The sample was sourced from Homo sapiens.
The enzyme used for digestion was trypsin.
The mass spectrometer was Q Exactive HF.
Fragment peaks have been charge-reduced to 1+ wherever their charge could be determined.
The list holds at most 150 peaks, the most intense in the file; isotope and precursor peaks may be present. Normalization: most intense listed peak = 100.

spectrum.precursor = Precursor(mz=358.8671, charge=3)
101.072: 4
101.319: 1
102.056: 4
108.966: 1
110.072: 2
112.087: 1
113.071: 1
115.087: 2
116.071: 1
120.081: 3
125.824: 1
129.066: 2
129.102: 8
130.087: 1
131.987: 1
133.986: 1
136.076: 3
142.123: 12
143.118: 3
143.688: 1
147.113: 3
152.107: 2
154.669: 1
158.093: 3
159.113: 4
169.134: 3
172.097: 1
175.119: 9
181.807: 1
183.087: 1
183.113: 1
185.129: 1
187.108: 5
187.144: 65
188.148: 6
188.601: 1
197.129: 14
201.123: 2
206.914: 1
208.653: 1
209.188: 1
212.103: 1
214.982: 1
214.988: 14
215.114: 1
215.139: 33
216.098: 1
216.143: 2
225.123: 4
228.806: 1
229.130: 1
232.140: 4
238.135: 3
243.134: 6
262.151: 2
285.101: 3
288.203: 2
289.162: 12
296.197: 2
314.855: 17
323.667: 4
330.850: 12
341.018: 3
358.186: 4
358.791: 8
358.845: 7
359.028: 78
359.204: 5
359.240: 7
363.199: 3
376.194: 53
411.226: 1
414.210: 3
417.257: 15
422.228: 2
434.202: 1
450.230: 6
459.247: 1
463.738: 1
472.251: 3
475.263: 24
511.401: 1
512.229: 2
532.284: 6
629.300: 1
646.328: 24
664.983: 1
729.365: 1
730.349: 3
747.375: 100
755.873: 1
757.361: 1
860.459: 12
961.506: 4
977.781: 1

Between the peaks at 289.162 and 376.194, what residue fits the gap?
The observed gap, 87.032, agrees with the residue mass of serine (S), 87.032.

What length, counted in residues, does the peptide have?
The peptide is 10 residues long.

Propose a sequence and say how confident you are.
TIIQDKSGGR
Probability: 0.99
Close rivals: nothing close

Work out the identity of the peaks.
mz,ion
175.119,y1
232.140,y2
289.162,y3
376.194,y4
188.601,y4²⁺
747.375,y7
860.459,y8
215.139,b2
422.228,b8²⁺
158.093,y1-NH3
215.114,y2-NH3
358.186,y4-H2O
729.365,y7-H2O
730.349,y7-NH3
197.129,b2-H2O
187.144,a2
101.072,immonium Q
112.087,immonium R-NH3
188.148,a2+i
216.143,b2+i